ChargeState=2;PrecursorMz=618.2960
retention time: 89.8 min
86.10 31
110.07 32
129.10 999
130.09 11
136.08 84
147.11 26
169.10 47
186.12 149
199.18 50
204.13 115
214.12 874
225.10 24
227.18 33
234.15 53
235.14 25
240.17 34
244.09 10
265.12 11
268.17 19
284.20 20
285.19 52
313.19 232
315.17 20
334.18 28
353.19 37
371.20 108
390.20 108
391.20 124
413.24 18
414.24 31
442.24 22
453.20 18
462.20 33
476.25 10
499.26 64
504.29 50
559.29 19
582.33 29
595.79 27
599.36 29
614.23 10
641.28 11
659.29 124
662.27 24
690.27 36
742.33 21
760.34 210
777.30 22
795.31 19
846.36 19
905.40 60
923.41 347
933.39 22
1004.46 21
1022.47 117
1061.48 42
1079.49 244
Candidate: [Carbamidomethyl]-VGVYTC[Carbamidomethyl]GAHSK, 0.90
Modifications: carbamidomethylation on the N-terminus and carbamidomethylation on C6
Elemental formula: C52H82N16O17S
Explained intensity: 80%
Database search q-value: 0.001
Protein's organism: Helicobacter pylori
Observed mass: 1234.577 Da
Labelled peaks:
y1: 147.11
y2: 234.15
y3: 371.20
y4: 442.24
y5: 499.26
y6: 659.29
y7: 760.34
y8: 923.41
y8²⁺: 462.20
y9: 1022.47
y10: 1079.49
b2: 214.12
b3: 313.19
b4: 476.25
y1-NH3: 130.09
y3-H2O: 353.19
y6-H2O: 641.28
y7-H2O: 742.33
y8-H2O: 905.40
y8-H2O²⁺: 453.20
y9-H2O: 1004.46
y10-H2O: 1061.48
b5-H2O: 559.29
a1: 129.10
a2: 186.12
a3: 285.19
internal HS: 225.10
internal YT: 265.12
immonium H: 110.07
immonium Y: 136.08

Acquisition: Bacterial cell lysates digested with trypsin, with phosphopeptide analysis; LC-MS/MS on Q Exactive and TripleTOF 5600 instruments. The protein sample was treated with trypsin for digestion.